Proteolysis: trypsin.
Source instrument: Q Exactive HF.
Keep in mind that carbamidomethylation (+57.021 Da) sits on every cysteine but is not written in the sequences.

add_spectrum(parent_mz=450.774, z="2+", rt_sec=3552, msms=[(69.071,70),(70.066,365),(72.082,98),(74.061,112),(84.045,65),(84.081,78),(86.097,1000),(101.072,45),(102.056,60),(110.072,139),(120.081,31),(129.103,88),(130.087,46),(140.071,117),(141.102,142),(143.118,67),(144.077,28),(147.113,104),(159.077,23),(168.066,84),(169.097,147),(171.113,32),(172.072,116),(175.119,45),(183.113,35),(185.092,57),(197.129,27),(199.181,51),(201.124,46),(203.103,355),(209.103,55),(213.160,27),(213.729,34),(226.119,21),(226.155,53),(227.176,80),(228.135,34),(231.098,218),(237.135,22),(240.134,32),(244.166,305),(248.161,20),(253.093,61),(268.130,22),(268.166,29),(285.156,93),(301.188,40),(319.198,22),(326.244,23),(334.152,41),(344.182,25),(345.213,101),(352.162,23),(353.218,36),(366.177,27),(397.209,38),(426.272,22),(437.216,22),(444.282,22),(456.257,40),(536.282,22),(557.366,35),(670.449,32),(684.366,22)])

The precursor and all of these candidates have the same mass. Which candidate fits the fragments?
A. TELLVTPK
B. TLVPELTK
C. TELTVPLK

A, namely TELLVTPK. The b and y ions that match come to 8 for A, 2 for B and 5 for C.

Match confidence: 0.99
Annotated peaks:
| m/z | ion |
|---|---|
| 147.113 | y1 |
| 244.166 | y2 |
| 345.213 | y3 |
| 444.282 | y4 |
| 557.366 | y5 |
| 670.449 | y6 |
| 231.098 | b2 |
| 344.182 | b3 |
| 129.103 | y1-H2O |
| 130.087 | y1-NH3 |
| 226.155 | y2-H2O |
| 426.272 | y4-H2O |
| 74.061 | a1 |
| 203.103 | a2 |
| 183.113 | internal VT-H2O |
| 199.181 | internal LL-CO |
| 201.124 | internal VT |
| 213.160 | internal LV |
| 227.176 | internal LL |
| 326.244 | internal LLV |
| 70.066 | P immonium |
| 72.082 | V immonium |
| 84.045 | E-H2O immonium |
| 84.081 | K-NH3 immonium |
| 86.097 | L/I immonium |
| 102.056 | E immonium |
Probable second peptide in the scan: INGIPAVEVHATK, 3+, precursor 450.26. Ions: b2 228.135, y2 248.161, b3 285.156, y3 319.198, y4 456.257, y6 684.366